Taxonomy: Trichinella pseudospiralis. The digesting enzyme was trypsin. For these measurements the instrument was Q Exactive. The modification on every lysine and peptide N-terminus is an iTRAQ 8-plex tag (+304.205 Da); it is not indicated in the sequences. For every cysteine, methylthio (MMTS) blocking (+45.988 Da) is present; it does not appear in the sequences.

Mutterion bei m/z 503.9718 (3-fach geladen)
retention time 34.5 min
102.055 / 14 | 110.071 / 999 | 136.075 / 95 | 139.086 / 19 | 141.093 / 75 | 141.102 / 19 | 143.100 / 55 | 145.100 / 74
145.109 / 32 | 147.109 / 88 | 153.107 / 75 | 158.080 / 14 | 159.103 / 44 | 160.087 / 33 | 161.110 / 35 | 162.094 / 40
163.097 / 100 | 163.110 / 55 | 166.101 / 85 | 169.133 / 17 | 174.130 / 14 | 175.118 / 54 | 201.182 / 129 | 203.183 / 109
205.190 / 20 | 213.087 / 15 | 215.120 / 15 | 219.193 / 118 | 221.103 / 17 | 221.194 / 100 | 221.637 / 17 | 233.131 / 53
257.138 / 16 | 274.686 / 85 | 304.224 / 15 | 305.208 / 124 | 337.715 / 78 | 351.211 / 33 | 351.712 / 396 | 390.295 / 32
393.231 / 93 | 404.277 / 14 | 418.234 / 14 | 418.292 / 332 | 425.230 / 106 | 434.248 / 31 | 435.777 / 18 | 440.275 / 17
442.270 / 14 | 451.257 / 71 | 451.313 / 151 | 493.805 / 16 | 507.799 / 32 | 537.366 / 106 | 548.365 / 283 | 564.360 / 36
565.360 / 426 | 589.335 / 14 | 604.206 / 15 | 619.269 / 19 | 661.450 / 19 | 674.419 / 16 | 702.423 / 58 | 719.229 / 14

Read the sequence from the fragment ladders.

The 3+ precursor at m/z 503.9718 corresponds to a neutral mass of 1508.894 Da.

Reading the y ions from the C-terminus, with water plus a proton (19.018) as the start:
y1 451.313: +432.295 = K(+304.21)
y2 548.365: +97.052 = P
y3 661.450: +113.085 = L/I
Spacing between the final y ion and MH+: 848.45 = an unread stretch

The b series goes from the N-terminus, and its starting value is a proton (1.007):
b1 418.292: +417.285 = L/I with the terminal +304.21
b2 565.360: +147.068 = F
b3 702.423: +137.063 = H

Between the cleavages of b 702.423 and y 661.450, by the precursor mass: 147.04 = M(+15.99)

The spectrum is assigned to LFHM(+15.99)LPK, calculated mass 1508.900 Da. These steps cannot tell L from I.

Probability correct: 0.95
Identified fragments: immonium H 110.071 | y2^2+ 274.686 | intact tag 305.208 | b3^2+ 351.712 | a1 390.295 | b1 418.292 | b4^2+ 425.230 | y1 451.313 | a2 537.366 | y2 548.365 | b2 565.360 | y3 661.450 | a3 674.419 | b3 702.423